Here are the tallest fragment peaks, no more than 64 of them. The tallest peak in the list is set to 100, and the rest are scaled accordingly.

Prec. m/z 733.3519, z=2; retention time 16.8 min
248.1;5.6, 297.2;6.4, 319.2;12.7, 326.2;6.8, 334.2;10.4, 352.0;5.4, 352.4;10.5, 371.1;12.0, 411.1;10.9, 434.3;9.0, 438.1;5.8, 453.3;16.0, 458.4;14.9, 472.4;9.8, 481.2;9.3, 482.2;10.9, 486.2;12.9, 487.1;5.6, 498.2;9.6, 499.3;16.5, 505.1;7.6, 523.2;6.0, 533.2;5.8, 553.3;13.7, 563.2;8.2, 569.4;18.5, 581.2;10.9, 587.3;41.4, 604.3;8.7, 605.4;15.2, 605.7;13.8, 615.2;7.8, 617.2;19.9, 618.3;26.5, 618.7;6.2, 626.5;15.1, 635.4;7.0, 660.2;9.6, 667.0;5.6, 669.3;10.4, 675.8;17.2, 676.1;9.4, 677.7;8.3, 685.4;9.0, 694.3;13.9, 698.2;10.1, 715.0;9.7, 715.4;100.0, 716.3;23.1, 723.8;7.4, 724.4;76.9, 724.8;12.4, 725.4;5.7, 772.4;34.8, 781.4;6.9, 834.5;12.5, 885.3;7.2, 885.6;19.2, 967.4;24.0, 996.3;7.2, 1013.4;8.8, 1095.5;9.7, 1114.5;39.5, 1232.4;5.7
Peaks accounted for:
| m/z | ion |
|---|---|
| 371.1 | y(3) +HSK |
| 499.3 | y(4) +Q |
| 685.4 | y(6) +AD |
| 772.4 | y(7) +S |
| 885.6 | y(8) +L |
| 1013.4 | y(9) +Q |
| 1114.5 | y(10) +T |
| 626.5 | y(11) 2+ +H |
| 675.8 | y(12) 2+ +V |
| 352.4 | b(3) +DVH |
| 453.3 | b(4) +T |
| 581.2 | b(5) +Q |
| 694.3 | b(6) +L |
| 781.4 | b(7) +S |
| 967.4 | b(9) +AD |
| 1095.5 | b(10) +Q |
| 1232.4 | b(11) +H |
| 481.2 | y(4)-H2O |
| 482.2 | y(4)-NH3 |
| 667.0 | y(12)-H2O 2+ |
| 334.2 | b(3)-H2O |
| 563.2 | b(5)-H2O |
| 834.5 | b(8)-H2O |
| 553.3 | a(5) |
| 724.4 | precursor-H2O 2+ |
Peptide call: DVHTQLSADQHSK
Confidence in the match: 99%
Precursor error: -4.4 ppm | Matched intensity: 45% | Bonds covered: 10 of 12 | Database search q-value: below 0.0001 | Protein match: Uncharacterized protein (AB1Y20_020104, A0AB34JWF3)

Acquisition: This one is from Prymnesium parvum. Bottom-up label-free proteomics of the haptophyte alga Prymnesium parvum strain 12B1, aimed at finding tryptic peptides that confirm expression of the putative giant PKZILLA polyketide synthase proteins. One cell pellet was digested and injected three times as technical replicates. Conditions of this sample: strain: 12B1; material: lyophilized cell pellet; extract: tryptic peptides (urea/SDS lysate). Digestion of the proteins employed trypsin. Tandem mass spectra were obtained on Orbitrap Fusion by means of CID fragmentation. Expect fragment mass errors of up to 0.5 m/z.